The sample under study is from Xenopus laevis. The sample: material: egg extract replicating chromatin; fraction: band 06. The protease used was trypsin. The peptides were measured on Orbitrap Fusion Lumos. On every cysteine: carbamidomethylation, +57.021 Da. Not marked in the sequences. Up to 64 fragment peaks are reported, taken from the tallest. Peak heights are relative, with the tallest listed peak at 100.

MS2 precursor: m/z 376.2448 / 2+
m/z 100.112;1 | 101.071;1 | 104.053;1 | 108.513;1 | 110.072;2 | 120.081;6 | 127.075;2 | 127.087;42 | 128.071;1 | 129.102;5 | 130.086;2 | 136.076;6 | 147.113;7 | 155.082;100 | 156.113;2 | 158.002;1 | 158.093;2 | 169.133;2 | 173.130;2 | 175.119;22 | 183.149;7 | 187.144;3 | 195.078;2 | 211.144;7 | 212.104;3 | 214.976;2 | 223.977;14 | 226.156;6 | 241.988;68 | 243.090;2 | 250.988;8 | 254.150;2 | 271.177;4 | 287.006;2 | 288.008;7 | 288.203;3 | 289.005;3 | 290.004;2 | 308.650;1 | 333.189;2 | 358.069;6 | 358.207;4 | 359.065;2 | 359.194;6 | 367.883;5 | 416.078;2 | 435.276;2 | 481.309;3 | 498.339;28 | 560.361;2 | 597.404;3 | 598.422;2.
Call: GPVPIIR - 0.75
Measured neutral mass: 750.475 Da
Marked peaks:
127.087	a2+
155.082	b2+
158.093	y1-NH3+
175.119	y1+
183.149	internal PI-CO
211.144	internal PI
226.156	a3+
254.150	b3+
271.177	y2-NH3+
288.203	y2+
333.189	b4-H2O+
481.309	y4-NH3+
498.339	y4+
597.404	y5+